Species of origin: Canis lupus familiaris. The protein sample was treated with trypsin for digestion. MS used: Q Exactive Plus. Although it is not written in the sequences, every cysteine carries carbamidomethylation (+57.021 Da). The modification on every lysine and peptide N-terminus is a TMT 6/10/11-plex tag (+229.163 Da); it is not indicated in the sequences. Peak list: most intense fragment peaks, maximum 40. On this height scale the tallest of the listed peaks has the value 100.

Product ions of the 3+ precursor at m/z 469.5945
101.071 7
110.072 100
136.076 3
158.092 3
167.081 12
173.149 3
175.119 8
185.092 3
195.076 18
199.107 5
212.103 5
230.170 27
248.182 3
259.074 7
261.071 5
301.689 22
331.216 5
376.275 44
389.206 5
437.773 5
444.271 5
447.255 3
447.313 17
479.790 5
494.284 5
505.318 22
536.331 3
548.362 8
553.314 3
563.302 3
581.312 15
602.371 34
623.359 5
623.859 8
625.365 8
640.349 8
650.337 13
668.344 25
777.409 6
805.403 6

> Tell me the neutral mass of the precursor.
The m/z less the proton mass (1.00728), all multiplied by 3, is 1405.762 Da.

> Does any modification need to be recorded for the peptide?
No, none.

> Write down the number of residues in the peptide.
Number of residues: 8.

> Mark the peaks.
y1: 376.275
y2: 505.318
y3: 602.371
y3 2+: 301.689
b1: 331.216
b2: 494.284
b3: 581.312
b4: 668.344
b5: 805.403
b3-H2O: 563.302
b4-H2O: 650.337
a3: 553.314
a4: 640.349
a5: 777.409
immonium H: 110.072
immonium Y: 136.076
cleaved tag: 230.170

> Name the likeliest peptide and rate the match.
- TYSSHPEK	99%